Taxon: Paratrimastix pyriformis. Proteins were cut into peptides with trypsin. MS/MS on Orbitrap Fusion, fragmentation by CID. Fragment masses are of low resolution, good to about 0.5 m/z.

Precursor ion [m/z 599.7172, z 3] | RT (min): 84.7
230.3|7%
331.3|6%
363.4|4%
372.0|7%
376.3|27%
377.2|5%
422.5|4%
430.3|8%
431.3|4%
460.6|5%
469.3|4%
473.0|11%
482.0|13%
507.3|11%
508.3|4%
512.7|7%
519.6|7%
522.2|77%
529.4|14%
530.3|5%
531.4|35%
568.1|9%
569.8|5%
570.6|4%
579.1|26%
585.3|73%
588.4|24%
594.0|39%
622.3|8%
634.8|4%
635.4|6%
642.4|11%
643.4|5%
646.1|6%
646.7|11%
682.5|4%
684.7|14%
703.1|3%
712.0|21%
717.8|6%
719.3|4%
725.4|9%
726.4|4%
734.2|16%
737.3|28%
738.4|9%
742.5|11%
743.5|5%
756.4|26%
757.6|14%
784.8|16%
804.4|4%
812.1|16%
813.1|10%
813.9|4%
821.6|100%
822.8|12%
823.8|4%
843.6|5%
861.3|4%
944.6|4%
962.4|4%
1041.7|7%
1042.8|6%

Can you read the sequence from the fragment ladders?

The precursor m/z of 599.7172 at charge 3+ translates to a neutral mass of 1796.130 Da.

y series, read from the C-terminus, starting from water plus a proton (19.018):
y? 742.5: +723.5 = a gap (residues unknown)
y? 843.6: +101.1 = T
y? 944.6: +101.0 = T
y? 1041.7: +97.1 = P
Beyond the last y ion, up to the whole peptide (MH+): 755.4 = a gap (residues unknown)

From the N-terminus, the b series, with one proton (1.007) as its origin:
b1 331.3: +330.3 = T with the terminal +229.16
b2 430.3: +99.0 = V
b3 529.4: +99.1 = V
b4 642.4: +113.0 = L/I
b5 756.4: +114.0 = N

Together the steps give (+229.16)-TVVLNPTT[gap 723.5], with each open stretch written as its mass. Any L could be I.

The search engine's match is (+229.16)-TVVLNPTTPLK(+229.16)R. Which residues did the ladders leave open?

Gap 723.5 -> PLK(+229.16)R (723.496)
Whole peptide: calculated 1796.129 Da, measured 1796.130.

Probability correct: 0.99
Peak annotations:
* 331.3 = b1
* 430.3 = b2
* 473.0 = y6²⁺
* 529.4 = b3
* 530.3 = b3 13C
* 594.0 = parent-H2O³⁺
* 634.8 = y9²⁺
* 642.4 = b4
* 643.4 = b4 13C
* 684.7 = y10²⁺
* 734.2 = y11²⁺
* 742.5 = y4
* 743.5 = y4 13C
* 756.4 = b5
* 812.1 = b11²⁺
* 843.6 = y5
* 944.6 = y6
* 1041.7 = y7